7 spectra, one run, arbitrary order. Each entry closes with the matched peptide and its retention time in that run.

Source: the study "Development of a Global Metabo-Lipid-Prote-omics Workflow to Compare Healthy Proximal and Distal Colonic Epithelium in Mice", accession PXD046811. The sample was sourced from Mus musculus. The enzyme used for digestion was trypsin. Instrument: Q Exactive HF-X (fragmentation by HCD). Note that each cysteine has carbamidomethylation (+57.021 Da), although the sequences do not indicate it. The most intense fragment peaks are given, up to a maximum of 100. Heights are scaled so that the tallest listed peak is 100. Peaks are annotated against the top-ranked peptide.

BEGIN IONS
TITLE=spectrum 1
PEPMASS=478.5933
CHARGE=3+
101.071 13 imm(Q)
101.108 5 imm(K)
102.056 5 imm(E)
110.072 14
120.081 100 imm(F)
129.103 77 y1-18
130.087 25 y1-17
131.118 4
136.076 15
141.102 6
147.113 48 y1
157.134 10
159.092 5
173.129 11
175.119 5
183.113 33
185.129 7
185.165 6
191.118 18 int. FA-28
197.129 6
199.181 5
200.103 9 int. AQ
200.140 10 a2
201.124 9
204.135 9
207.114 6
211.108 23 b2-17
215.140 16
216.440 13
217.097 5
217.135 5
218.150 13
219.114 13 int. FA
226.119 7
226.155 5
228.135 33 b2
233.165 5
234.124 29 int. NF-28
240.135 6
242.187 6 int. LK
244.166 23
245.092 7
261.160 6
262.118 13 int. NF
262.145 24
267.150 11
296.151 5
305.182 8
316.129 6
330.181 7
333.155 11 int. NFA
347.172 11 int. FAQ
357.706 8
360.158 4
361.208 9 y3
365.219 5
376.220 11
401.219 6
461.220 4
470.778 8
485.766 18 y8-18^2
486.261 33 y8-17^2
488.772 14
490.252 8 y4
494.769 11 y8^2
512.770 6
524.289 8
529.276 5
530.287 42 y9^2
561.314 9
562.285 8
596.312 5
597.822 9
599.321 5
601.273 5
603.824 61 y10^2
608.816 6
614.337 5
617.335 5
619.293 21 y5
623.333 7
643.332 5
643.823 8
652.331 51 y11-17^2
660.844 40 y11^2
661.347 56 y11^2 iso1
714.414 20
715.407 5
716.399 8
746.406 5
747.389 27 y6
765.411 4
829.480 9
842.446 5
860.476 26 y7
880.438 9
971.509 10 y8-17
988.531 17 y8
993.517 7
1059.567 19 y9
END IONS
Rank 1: LNFAQLKEEVDK (secure)
tR = 75.8 min

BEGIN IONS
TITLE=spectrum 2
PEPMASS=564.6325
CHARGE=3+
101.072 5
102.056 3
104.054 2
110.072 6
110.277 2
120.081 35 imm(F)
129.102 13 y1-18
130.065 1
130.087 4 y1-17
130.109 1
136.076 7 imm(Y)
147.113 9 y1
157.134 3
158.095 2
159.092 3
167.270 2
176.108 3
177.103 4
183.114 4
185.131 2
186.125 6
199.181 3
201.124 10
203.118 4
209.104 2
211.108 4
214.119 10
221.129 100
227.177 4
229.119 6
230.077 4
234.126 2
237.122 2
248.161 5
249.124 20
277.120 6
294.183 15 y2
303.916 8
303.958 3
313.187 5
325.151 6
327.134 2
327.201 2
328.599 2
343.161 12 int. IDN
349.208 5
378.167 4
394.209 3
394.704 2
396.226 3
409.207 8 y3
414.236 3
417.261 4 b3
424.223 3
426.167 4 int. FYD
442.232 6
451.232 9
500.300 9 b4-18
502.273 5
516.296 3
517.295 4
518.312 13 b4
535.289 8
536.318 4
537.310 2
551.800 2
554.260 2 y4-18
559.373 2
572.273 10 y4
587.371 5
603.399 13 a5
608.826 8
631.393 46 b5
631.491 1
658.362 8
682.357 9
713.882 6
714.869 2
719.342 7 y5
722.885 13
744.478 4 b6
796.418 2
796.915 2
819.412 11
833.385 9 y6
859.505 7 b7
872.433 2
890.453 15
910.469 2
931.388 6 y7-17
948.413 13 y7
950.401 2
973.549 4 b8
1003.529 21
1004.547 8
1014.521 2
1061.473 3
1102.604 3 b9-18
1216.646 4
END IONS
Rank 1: RFITLIDNFYDFK (secure)
tR = 104.0 min

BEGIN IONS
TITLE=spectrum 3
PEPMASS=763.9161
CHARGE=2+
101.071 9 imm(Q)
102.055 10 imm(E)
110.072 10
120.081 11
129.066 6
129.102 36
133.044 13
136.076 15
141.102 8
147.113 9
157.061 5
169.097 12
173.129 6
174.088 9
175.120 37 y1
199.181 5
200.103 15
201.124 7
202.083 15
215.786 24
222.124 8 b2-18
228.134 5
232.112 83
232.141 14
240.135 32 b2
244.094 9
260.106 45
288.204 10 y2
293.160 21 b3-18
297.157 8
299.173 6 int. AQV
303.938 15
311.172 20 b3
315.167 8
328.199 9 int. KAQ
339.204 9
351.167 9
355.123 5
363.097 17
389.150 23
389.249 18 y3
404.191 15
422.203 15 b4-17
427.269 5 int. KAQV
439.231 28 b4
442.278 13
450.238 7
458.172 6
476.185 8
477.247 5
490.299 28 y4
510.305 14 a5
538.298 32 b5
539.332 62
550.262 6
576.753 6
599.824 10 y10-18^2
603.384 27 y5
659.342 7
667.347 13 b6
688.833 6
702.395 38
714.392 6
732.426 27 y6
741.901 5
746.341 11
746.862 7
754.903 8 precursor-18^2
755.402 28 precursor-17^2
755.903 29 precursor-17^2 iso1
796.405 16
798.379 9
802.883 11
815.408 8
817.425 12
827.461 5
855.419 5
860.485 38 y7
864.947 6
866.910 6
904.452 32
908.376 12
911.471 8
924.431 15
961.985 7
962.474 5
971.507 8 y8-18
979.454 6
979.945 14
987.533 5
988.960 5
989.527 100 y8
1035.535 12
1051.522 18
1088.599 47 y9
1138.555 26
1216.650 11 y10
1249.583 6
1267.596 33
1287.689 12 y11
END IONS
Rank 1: (pyro)-QKAQVEQELTTLR (secure)
tR = 75.3 min

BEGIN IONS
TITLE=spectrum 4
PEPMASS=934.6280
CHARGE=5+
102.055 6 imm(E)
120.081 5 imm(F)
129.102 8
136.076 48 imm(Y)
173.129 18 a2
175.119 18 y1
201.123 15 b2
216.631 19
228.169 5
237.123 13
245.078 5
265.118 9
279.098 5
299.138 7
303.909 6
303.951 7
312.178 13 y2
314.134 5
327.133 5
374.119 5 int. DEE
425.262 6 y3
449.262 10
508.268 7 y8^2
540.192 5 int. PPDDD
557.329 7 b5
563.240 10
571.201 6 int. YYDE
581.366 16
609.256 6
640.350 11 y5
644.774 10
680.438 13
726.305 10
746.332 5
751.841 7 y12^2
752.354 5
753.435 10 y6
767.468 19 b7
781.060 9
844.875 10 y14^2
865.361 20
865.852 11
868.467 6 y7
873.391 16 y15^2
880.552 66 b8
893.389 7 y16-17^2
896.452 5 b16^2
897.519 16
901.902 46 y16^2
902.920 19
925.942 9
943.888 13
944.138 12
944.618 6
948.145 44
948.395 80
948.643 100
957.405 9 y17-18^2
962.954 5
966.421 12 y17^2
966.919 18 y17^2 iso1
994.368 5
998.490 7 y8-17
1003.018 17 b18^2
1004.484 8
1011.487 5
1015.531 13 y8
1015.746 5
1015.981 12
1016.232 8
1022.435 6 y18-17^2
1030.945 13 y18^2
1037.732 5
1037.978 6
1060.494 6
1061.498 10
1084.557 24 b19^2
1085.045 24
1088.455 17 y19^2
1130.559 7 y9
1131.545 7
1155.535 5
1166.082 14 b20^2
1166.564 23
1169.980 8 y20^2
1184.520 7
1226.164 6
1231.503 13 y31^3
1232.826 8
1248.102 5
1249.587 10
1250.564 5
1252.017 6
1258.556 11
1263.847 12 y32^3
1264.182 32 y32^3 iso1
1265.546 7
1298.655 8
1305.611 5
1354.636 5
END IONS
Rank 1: TVVKEPLLPPDDDTRDNVYYYDEEGGGEEDQDFDLSQLHR (secure)
tR = 85.8 min

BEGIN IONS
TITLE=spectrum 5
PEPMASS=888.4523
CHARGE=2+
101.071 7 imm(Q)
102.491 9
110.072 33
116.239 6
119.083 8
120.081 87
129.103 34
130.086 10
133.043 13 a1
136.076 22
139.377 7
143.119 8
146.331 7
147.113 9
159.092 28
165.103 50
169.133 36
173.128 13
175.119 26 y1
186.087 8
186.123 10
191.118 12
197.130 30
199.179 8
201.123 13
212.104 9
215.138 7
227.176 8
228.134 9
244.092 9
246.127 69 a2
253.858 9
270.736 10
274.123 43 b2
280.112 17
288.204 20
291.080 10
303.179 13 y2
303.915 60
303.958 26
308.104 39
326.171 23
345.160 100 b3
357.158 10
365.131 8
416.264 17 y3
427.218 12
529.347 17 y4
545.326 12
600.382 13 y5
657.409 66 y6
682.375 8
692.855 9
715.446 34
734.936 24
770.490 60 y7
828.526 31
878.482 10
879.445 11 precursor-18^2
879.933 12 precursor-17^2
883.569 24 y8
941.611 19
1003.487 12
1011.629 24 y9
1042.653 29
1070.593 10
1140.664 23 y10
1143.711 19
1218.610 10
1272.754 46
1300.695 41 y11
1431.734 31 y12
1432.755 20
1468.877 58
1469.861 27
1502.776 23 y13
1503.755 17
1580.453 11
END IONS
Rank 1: CLAMCEQILGALLQR (secure)
tR = 115.0 min

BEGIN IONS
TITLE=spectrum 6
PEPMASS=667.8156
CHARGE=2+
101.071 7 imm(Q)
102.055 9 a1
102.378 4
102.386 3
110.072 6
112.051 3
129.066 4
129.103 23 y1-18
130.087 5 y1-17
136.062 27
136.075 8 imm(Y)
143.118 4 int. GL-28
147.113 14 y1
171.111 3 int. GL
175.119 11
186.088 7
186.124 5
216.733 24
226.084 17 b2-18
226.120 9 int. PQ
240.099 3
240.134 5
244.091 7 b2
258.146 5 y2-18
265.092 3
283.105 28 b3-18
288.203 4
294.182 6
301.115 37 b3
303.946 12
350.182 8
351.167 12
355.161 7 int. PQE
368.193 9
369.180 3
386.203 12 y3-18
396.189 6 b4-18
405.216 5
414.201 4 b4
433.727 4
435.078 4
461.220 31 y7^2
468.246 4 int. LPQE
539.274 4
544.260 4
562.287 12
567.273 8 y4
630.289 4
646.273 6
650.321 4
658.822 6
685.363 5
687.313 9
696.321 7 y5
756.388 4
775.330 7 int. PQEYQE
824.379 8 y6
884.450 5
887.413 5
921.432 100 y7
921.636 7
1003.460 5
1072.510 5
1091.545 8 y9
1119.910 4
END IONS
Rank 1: ENGLPQEYQEK (secure)
tR = 43.5 min

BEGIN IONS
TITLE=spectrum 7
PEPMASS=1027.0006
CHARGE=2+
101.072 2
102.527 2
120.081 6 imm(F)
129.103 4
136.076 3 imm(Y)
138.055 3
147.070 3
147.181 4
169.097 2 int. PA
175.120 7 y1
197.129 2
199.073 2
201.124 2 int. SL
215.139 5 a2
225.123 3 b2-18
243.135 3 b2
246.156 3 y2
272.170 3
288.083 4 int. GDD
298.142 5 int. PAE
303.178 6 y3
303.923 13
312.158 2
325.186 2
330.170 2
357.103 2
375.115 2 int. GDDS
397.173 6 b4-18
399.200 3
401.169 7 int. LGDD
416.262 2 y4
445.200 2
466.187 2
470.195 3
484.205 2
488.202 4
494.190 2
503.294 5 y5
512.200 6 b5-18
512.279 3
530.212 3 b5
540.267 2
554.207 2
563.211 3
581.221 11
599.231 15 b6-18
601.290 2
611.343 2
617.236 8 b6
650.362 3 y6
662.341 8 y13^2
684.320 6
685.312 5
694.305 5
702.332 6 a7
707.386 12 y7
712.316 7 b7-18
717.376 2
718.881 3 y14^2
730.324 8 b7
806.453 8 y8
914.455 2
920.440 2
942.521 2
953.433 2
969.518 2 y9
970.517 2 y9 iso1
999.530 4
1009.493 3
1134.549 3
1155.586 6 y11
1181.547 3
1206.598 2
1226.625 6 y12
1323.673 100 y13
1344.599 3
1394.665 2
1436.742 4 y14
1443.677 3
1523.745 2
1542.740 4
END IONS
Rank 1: ELGDDSLPAEGYVGFSLGAR (secure)
tR = 98.0 min